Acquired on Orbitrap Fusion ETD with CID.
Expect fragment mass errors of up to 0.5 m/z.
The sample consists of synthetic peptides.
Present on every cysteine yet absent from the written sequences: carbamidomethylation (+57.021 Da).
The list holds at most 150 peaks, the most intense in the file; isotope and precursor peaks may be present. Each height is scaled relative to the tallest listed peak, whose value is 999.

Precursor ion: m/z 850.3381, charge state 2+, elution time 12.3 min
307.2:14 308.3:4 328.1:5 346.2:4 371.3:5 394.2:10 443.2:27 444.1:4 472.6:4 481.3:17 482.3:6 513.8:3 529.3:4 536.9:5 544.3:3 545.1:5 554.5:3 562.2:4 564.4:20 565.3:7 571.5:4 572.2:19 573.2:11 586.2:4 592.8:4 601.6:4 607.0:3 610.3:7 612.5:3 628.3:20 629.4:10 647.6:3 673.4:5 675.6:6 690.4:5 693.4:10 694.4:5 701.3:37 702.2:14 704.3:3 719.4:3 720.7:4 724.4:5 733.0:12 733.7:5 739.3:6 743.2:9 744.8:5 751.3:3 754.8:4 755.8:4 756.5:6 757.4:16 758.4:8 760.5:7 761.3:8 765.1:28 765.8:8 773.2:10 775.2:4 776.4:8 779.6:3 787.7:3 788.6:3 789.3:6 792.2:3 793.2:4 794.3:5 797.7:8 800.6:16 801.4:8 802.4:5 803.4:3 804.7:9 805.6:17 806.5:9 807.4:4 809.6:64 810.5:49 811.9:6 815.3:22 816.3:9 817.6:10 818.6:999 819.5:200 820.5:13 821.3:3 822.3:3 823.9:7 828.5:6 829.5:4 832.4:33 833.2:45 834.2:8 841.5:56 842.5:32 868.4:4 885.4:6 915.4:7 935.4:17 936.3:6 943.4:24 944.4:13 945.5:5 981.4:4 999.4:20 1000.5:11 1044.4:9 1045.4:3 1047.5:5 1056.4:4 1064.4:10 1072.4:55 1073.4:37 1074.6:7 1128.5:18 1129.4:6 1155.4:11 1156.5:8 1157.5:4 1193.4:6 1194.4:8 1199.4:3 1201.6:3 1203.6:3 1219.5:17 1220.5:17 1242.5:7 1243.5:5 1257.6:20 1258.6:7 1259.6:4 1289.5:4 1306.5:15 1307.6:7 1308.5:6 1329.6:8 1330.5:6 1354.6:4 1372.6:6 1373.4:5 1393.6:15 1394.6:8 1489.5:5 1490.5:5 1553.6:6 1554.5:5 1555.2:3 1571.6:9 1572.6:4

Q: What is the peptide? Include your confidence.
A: [Acetyl]-ERDEENQEM[Oxidation]SSCK
Posterior probability: 85%
Other candidates: other (prob. 15%)

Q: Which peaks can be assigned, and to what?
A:
628.3 y5
999.4 y8
765.1 y12 2+
443.2 b3
701.3 b5
815.3 b6
943.4 b7
1072.4 b8
841.5 prec-H2O 2+
444.1 b3 M+1
629.4 y5 M+1
702.2 b5 M+1
816.3 b6 M+1
944.4 b7 M+1
1000.5 y8 M+1
1073.4 b8 M+1

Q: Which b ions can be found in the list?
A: b3, b5, b6, b7 and b8.

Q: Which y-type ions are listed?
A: y5, y8 and y12.

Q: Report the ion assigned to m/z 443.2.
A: The identity of the m/z 443.2 peak is b3: the first 3 residues (ERD), charge 1+.